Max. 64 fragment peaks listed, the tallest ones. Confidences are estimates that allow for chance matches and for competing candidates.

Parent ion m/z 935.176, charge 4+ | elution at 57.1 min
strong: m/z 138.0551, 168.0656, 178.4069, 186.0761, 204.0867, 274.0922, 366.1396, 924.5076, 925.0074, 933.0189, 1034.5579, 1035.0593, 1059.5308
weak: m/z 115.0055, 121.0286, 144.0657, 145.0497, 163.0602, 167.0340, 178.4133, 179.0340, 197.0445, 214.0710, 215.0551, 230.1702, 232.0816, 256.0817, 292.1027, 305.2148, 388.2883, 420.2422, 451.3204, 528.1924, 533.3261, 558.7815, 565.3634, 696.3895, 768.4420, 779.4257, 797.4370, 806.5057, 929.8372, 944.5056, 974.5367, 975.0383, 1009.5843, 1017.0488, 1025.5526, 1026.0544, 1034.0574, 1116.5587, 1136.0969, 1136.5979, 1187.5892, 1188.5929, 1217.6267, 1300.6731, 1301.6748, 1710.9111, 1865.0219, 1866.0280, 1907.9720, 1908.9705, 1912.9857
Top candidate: [+304.2071]-DIYTFDGALN[+1872.6505]K[+304.2071]
Confidence in the match: 0.90
Other contenders: none in contention
Monoisotopic mass: 3736.6732 Da
Explained intensity: 78%
Bond coverage: 10 of 10
Taxon: Homo sapiens
Order not fixed by the main ion series: none
Identified fragments: 138.0551: HexNAc fragment; 144.0657: HexNAc fragment; 168.0656: HexNAc-2H2O; 186.0761: HexNAc-H2O; 204.0867: HexNAc; 274.0922: NeuAc-H2O; 292.1027: NeuAc; 305.2148: cleaved tag; 366.1396: HexHexNAc; 420.2422: b1; 451.3204: y1; 528.1924: Hex2HexNAc; 533.3261: b2; 565.3634: y2; 696.3895: b3; 779.4257: b4-H2O; 797.4370: b4; 806.5057: y5; 933.0189: Y0 2+; 944.5056: b5; 1034.5579: Y1 2+; 1035.0593: Y1 2+ isotope; 1059.5308: b6; 1116.5587: b7; 1136.0969: Y2 2+; 1136.5979: Y2 2+ isotope; 1187.5892: b8; 1188.5929: b8 isotope; 1300.6731: b9; 1301.6748: b9 isotope; 1865.0219: Y0; 1866.0280: Y0 isotope

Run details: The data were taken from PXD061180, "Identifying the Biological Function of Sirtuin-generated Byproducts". Sample from Homo sapiens. Enzyme: trypsin. The instrument in this experiment was Orbitrap Fusion Lumos; ions were fragmented by HCD.